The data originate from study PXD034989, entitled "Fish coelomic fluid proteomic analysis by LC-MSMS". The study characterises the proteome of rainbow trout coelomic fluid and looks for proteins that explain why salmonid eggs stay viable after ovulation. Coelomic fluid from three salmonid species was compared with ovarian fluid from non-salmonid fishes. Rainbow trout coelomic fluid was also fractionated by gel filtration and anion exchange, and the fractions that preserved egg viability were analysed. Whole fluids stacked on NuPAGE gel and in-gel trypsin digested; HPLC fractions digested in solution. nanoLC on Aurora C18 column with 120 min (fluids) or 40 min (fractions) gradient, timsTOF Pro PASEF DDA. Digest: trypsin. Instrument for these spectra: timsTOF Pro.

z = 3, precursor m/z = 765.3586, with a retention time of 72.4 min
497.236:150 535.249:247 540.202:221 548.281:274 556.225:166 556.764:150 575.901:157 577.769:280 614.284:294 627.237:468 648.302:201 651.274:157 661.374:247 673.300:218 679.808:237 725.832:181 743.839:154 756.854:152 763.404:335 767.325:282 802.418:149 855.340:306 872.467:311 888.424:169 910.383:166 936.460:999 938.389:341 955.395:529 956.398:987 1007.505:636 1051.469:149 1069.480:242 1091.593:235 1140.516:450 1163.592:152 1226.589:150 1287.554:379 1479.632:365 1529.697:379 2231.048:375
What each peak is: 548.28: y4, 661.37: y5, 936.46: y8, 1007.51: y9, 577.77: y10++, 540.20: b5, 627.24: b6, 855.34: b8, 956.40: b9, 1069.48: b10, 535.25: b10++, 1140.52: b11, 1287.55: b12, 679.81: b13++, 872.47: y8-CH4SO, 938.39: b9-H2O, 1051.47: b10-H2O
Leading candidate: HEASDSIDTLAM(ox)AGM(ox)ALQC(cam)LK - highly likely
PTMs: oxidation on M12, oxidation on M15 and carbamidomethylation on C19
Formula: C93H156N26O35S3
Calculated mass: 2293.0389 Da
Mass error: +6.6 ppm
Matched intensity: 56%